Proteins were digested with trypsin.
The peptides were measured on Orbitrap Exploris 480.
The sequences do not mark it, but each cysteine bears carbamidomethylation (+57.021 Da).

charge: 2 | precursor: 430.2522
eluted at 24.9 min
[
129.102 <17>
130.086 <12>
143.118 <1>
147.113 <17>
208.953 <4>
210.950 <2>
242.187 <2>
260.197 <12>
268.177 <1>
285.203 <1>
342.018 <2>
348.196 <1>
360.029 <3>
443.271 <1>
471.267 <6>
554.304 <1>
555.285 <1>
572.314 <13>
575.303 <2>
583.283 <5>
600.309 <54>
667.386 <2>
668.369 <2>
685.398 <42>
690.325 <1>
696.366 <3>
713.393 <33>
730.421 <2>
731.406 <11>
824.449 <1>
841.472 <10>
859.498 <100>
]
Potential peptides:
* KRGEELK (prob. 99%)
Precursor mass error: -2.9 ppm; Intensity explained: 91%; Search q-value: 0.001; Order not shown by the fragments: G3-E4
Annotation: 859.498: prec+, 600.309: b5+, 685.398: a6+, 713.393: b6+, 147.113: y1+, 129.102: y1-H2O+, 572.314: a5+, 260.197: y2+, 130.086: y1-NH3+, 731.406: y6+, 471.267: b4+, 583.283: b5-NH3+, 696.366: b6-NH3+, 575.303: y5+, 242.187: y2-H2O+, 268.177: b2-NH3+, 443.271: a4+, 285.203: b2+, 348.196: b6-H2O++